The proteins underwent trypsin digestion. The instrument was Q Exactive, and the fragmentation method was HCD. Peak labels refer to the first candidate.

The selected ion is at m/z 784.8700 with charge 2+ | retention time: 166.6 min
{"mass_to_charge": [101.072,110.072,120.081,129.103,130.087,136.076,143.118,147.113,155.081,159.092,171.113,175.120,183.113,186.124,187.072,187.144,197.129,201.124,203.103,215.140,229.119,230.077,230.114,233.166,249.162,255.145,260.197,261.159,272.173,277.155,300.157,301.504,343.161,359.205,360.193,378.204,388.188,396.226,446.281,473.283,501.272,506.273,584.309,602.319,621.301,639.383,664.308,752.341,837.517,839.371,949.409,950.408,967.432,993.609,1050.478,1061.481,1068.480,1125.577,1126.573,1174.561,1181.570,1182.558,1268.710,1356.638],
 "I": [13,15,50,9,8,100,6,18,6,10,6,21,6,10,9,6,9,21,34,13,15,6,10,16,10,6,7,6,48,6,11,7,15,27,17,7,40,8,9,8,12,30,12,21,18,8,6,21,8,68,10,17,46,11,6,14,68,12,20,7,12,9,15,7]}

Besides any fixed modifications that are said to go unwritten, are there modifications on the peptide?
Yes, specifically cyclisation to pyroglutamate on the N-terminus.

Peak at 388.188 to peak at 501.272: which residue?
The gap amounts to 113.084; the matching residue is leucine or isoleucine (L/I) at residue mass 113.084.

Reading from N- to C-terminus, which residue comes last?
The residue is arginine (R).

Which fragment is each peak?
175.12: y1 +R, 272.17: y2 +P, 359.21: y3 +S, 506.27: y4 +F, 621.30: y5 +D, 752.34: y6 +M, 839.37: y7 +S, 967.43: y8 +Q, 1068.48: y9 +T, 1181.57: y10 +L, 388.19: b3 +[Gln->pyro-Glu]-QIY, 501.27: b4 +L, 602.32: b5 +T, 255.15: y2-NH3, 950.41: y8-NH3, 1050.48: y9-H2O, 664.31: y11-NH3^2+, 584.31: b5-H2O, 197.13: a2, 360.19: a3, 187.14: int(LT-CO), 215.14: int(LT), 230.11: int(TQ), 249.16: int(IY-CO), 277.16: int(IY), 378.20: int(YLT), 101.07: immonium Q, 120.08: immonium F, 136.08: immonium Y

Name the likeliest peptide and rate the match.
[Gln->pyro-Glu]-QIYLTQSMDFSPR, fairly confident
Likely interfering peptide: DAISGMGVVVHIIEK [z=2] - 147.11: y1, 187.07: b2, 300.16: b3, 639.38: y5, 837.52: y7, 993.61: y9, 1268.71: y12